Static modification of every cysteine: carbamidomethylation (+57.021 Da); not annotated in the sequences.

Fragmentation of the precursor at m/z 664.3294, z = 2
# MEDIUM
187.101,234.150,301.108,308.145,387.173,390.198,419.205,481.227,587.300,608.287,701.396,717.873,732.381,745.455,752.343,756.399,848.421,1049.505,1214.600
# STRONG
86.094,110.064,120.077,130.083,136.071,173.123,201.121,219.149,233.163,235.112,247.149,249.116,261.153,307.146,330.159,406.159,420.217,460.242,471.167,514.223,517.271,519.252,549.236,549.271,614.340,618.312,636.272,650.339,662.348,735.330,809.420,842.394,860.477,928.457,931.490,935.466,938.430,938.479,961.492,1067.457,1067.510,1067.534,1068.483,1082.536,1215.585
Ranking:
#1 LFEEFLELCK, probability 99%
Elemental formula: C62H94N12O18S | Matched intensity: 24% | Cleavages seen: 7 of 9 | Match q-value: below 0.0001 | From protein: Death domain-associated protein 6 (DAXX, Q9UER7) | Location: 66-75 | Neutral mass: 1326.644 Da | Residues the ladder does not order: E7-L8, C9-K10
Peak labels: 86.094 imm L/I, 233.163 a2, 307.146 y2, 390.198 b3, 406.159 internal FEE, 519.252 b4, 549.271 y4, 662.348 y5, 809.420 y6, 938.479 y7, 1049.505 y8-H2O, 1067.510 y8, 1214.600 y9

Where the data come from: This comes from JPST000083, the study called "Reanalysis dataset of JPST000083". The sample was taken from Homo sapiens. Peptides were produced with trypsin as the protease. Tandem mass spectra were obtained on TripleTOF 5600.